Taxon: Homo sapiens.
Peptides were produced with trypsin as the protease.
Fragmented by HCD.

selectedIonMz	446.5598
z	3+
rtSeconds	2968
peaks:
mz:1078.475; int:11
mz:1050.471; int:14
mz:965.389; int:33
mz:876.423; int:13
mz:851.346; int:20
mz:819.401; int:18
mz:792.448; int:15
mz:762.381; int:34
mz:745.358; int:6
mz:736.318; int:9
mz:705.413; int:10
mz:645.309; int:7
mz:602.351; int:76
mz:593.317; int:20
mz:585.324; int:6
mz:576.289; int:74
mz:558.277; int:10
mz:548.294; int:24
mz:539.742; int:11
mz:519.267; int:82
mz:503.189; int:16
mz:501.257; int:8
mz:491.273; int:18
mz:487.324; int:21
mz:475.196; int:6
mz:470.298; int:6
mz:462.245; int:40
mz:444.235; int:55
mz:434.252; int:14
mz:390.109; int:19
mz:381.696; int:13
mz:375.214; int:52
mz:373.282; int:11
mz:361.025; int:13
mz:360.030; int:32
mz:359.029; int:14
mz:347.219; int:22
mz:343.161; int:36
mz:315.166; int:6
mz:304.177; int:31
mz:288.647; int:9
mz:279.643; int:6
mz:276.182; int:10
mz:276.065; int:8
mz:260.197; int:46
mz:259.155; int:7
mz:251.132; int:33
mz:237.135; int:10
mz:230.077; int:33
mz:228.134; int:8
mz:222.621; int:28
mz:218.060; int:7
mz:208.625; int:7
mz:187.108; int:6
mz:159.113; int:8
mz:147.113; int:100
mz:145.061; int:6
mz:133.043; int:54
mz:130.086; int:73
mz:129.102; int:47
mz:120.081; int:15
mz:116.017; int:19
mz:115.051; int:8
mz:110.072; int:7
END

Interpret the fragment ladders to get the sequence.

Neutral mass 1336.658 Da (precursor m/z 446.5598, 3+).

The y-ion series, read from the C-terminus, with a start of 19.018 (water plus a proton):
y1 147.113: +128.095 = K
y2 260.197: +113.084 = L/I
y3 373.282: +113.085 = L/I
y4 487.324: +114.042 = N
y5 602.351: +115.027 = D
y6 762.381: +160.030 = C(+57.02)
y7 819.401: +57.020 = G
y8 876.423: +57.022 = G
From the last y ion to the intact peptide (MH+): 461.24 = a gap that this step does not resolve

Starting from a proton (1.007), the b series reads from the N-terminus:
b2 304.177: +303.170 = a mass that would fit F + R
b3 375.214: +71.037 = A
b4 462.245: +87.031 = S
b5 519.267: +57.022 = G
b6 576.289: +57.022 = G
b7 736.318: +160.029 = C(+57.02)
b8 851.346: +115.028 = D
b9 965.389: +114.043 = N
b10 1078.475: +113.086 = L/I
End of the b ladder to MH+ - H2O: 241.18 = a mass that would fit K + L/I

Together the steps give [303.170 Da]ASGGC[Carbamidomethyl]DNLLK, with each open stretch written as its mass. Mass does not tell L from I, so L stands for either.

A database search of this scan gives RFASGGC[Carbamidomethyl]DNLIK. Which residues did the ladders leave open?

RF accounts for the 303.170 gap (calc. 303.170).
Calculated mass 1336.656 Da; observed 1336.658 Da.

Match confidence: 0.99
Marked peaks: 147.11 is y1; 260.20 is y2; 373.28 is y3; 487.32 is y4; 602.35 is y5; 762.38 is y6; 381.70 is y6++; 819.40 is y7; 876.42 is y8; 304.18 is b2; 375.21 is b3; 462.25 is b4; 519.27 is b5; 576.29 is b6; 288.65 is b6++; 736.32 is b7; 851.35 is b8; 965.39 is b9; 1078.48 is b10; 539.74 is b10++; 129.10 is y1-H2O; 130.09 is y1-NH3; 470.30 is y4-NH3; 585.32 is y5-NH3; 745.36 is y6-NH3; 444.24 is b4-H2O; 222.62 is b4-H2O++; 501.26 is b5-H2O; 251.13 is b5-H2O++; 558.28 is b6-H2O; 279.64 is b6-H2O++; 276.18 is a2; 347.22 is a3; 434.25 is a4; 491.27 is a5; 548.29 is a6; 1050.47 is a10; 115.05 is int. GG; 145.06 is int. SG; 218.06 is int. GC[Carbamidomethyl]; 228.13 is int. NL; 230.08 is int. DN; 276.07 is int. C[Carbamidomethyl]D; 343.16 is int. DNL; 390.11 is int. C[Carbamidomethyl]DN; 503.19 is int. C[Carbamidomethyl]DNL; 120.08 is imm. F; 133.04 is imm. C(cam)